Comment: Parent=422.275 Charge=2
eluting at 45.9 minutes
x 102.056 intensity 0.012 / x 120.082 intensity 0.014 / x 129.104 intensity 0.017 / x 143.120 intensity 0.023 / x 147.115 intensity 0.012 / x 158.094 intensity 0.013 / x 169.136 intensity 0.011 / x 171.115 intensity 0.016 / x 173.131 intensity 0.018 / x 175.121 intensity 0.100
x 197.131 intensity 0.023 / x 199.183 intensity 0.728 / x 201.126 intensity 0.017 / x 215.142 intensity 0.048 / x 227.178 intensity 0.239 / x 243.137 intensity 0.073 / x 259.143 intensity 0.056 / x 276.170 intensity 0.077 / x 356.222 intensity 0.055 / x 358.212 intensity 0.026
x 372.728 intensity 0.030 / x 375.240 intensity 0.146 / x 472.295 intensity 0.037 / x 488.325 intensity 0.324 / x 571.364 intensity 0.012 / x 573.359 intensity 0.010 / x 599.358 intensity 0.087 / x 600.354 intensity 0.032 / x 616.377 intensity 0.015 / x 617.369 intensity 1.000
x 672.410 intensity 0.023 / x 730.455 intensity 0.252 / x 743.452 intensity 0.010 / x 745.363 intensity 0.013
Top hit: LLELVTR
ID confidence: 0.99
Mods: none
Calculated monoisotopic mass: 842.5226 Da
Share of listed intensity explained: 92%
Cleavages seen: 6 of 6
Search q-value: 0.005
Neutral mass: 842.535 Da
Peak identities: y(5) at 617.369, a(2) at 199.183, y(4) at 488.325, y(6) at 730.455, b(2) at 227.178, y(3) at 375.240, y(1) at 175.121, y(5)-H2O at 599.358, y(2) at 276.170, internal-LE at 243.137, y(2)-NH3 at 259.143, b(3) at 356.222, internal-LE-CO at 215.142, y(3)-NH3 at 358.212, internal-VT-CO at 173.131, internal-VT at 201.126, y(1)-NH3 at 158.094, immonium E at 102.056

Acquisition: Conditions of this sample: material: bacterial cells; medium: meat simulation medium; time: exponential growth phase. Proteolysis was carried out with trypsin. Acquisition: HCD on Q Exactive HF-X.